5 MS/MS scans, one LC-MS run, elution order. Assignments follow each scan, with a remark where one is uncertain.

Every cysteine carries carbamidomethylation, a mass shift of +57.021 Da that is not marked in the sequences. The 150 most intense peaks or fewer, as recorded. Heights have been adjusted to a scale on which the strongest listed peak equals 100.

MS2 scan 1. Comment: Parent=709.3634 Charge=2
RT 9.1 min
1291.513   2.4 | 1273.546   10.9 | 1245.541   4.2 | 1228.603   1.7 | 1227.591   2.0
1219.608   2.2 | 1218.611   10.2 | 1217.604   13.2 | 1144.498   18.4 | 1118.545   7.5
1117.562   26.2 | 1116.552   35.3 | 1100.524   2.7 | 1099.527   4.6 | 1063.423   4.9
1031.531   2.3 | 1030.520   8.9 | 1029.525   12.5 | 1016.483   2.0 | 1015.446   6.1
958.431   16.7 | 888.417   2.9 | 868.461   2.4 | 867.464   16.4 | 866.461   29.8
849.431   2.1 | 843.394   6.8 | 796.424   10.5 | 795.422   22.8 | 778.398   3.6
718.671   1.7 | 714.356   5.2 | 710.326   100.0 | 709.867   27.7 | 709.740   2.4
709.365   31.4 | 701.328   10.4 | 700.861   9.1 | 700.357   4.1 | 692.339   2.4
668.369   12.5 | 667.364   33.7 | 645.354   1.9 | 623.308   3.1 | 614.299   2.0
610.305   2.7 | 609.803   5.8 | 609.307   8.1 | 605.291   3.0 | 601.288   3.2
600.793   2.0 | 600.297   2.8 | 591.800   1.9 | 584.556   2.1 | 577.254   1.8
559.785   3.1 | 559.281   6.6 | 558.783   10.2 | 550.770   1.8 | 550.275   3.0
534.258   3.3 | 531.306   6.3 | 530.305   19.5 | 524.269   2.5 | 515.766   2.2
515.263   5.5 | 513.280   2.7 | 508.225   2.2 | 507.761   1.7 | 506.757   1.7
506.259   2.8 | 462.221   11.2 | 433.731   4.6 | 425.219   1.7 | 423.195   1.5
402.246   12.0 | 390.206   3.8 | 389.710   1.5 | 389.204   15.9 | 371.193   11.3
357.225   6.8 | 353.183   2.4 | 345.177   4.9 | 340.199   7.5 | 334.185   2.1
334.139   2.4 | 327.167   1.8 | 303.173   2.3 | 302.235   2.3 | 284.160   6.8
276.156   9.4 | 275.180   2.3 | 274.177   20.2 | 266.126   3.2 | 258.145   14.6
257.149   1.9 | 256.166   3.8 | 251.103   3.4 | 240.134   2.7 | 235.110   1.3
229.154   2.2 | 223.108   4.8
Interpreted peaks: y3 at 402.25 | y4 at 530.31 | y5 at 667.36 | y5^2 at 334.19 | y6 at 795.42 | y7 at 866.46 | y7^2 at 433.73 | y8 at 1029.53 | y8^2 at 515.26 | y9 at 1116.55 | y9^2 at 558.78 | y10 at 1217.60 | y10^2 at 609.31 | b3 at 389.20 | b5 at 623.31 | b7 at 888.42 | b8 at 1016.48 | y4-NH3 at 513.28 | y6-NH3 at 778.40 | y7-NH3 at 849.43 | y7-NH3^2 at 425.22 | y9-NH3 at 1099.53 | y9-NH3^2 at 550.28 | y10-H2O^2 at 600.30 | b2-H2O at 284.16 | b3-H2O at 371.19 | b4-H2O at 534.26 | b5-H2O at 605.29 | a2 at 274.18 | parent-H2O^2 at 700.36 | parent^2 at 709.37 | SY-CO internal at 223.11 | YA internal at 235.11 | SY internal at 251.10 | QH internal at 266.13 | a2 isotope at 275.18 | b3 isotope at 390.21 | y8^2 isotope at 515.77 | y4 isotope at 531.31 | y9^2 isotope at 559.28 | y9^2 2nd isotope at 559.79 | y10^2 isotope at 609.80 | y10^2 2nd isotope at 610.31 | y5 isotope at 668.37 | parent^2 isotope at 709.87 | y6 isotope at 796.42 | y7 isotope at 867.46 | y7 2nd isotope at 868.46 | y8 isotope at 1030.52 | y8 2nd isotope at 1031.53 | y9-NH3 isotope at 1100.52 | y9 isotope at 1117.56 | y10 isotope at 1218.61 | y10 2nd isotope at 1219.61
Top hit: K[Lactyl]TSYAQHQQVR, favoured

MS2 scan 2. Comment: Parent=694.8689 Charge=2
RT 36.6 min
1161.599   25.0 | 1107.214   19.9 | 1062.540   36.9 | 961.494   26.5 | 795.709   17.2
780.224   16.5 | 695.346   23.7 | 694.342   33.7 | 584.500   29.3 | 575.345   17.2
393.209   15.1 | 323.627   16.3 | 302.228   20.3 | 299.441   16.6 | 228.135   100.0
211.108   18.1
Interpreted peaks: y4 at 575.35 | y7 at 961.49 | y8 at 1062.54 | y9 at 1161.60 | b2 at 228.14 | b2-NH3 at 211.11
Top hit: LNVTEQEK[Lactyl]IDK, outside chance

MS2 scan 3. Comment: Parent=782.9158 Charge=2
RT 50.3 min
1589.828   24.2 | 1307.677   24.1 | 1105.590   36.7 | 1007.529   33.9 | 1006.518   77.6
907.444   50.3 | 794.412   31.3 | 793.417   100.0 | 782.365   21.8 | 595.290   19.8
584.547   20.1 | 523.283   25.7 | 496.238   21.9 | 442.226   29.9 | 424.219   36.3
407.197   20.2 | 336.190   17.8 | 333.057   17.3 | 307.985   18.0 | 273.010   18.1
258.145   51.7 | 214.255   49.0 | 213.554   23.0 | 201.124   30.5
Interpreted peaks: y4 at 496.24 | y6 at 793.42 | y7 at 907.44 | y8 at 1006.52 | y9 at 1105.59 | y11 at 1307.68 | b3 at 258.15 | b5-H2O at 442.23 | VT internal at 201.12 | y8 isotope at 1007.53
Top hit: SAVTTVVNPK[Lactyl]YEGK, uncertain

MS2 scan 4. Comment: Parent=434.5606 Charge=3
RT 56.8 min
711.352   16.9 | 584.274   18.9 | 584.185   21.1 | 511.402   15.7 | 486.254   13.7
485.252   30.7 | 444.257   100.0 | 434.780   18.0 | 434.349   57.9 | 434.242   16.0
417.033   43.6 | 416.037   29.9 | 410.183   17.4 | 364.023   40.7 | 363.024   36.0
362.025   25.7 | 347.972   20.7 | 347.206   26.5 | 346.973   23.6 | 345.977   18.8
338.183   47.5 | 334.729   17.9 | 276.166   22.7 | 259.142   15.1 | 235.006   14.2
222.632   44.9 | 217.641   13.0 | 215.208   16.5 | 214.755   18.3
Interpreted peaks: y2 at 276.17 | y3 at 347.21 | y4 at 444.26 | y4^2 at 222.63 | b2 at 338.18 | b3 at 485.25 | b5 at 711.35 | y2-NH3 at 259.14 | b3 isotope at 486.25
Top hit: K[Lactyl]HFPEFPATR, probable

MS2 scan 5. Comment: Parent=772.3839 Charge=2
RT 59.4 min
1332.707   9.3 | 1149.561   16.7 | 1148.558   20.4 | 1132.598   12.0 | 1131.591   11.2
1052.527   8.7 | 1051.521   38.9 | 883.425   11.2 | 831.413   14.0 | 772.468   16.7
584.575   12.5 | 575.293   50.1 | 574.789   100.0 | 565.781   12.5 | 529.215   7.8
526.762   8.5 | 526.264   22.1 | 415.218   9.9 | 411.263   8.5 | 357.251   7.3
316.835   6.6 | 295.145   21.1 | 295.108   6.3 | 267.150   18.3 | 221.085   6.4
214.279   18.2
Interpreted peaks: y7 at 883.43 | y9 at 1051.52 | y9^2 at 526.26 | y10 at 1148.56 | y10^2 at 574.79 | b2 at 295.15 | y10-H2O^2 at 565.78 | a2 at 267.15 | y9^2 isotope at 526.76 | y10^2 isotope at 575.29 | y9 isotope at 1052.53 | y10 isotope at 1149.56
Top hit: FFTPPASK[Lactyl]GNYSR, outside chance

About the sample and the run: The biological source of the sample is Homo sapiens. Peptides were generated by digestion with trypsin. Spectra were recorded on Q Exactive HF using HCD fragmentation.